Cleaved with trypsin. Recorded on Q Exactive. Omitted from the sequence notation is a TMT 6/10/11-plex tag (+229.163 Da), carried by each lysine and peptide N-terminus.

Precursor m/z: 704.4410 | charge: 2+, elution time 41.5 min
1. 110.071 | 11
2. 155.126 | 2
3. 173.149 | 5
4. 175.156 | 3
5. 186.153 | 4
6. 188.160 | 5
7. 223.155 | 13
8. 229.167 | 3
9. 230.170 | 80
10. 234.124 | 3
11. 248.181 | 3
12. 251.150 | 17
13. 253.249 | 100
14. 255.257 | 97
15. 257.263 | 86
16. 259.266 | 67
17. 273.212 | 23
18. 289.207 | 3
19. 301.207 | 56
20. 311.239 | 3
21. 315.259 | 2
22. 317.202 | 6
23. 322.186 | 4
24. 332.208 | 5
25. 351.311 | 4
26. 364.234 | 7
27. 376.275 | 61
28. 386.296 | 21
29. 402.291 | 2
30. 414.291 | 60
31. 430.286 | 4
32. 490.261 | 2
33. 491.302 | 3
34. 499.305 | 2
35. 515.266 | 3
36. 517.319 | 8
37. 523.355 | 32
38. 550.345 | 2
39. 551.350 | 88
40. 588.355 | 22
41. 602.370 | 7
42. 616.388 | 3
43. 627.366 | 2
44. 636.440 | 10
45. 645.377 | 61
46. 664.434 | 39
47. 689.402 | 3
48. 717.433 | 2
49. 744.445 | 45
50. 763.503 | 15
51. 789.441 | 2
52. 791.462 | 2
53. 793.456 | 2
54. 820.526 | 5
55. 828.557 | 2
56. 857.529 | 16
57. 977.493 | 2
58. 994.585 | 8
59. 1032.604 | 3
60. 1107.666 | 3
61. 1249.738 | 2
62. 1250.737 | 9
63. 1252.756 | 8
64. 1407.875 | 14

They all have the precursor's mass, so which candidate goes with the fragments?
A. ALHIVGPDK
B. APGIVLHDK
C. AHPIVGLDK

A (ALHIVGPDK).

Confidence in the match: 0.99
Peak identities: 551.350 = b3, 230.170 = cleaved tag, 376.275 = y1, 645.377 = y4, 414.291 = b2, 301.207 = b1, 744.445 = y5, 664.434 = b4, 523.355 = a3, 273.212 = a1, 588.355 = y3, 386.296 = a2, 251.150 = int(LH), 857.529 = y6, 763.503 = b5, 1407.875 = precursor, 223.155 = int(LH-CO), 110.071 = imm. H, 636.440 = a4, 994.585 = y7, 364.234 = int(LHI), 820.526 = b6, 1032.604 = b8, 491.302 = y2, 1107.666 = y8, 627.366 = y4-H2O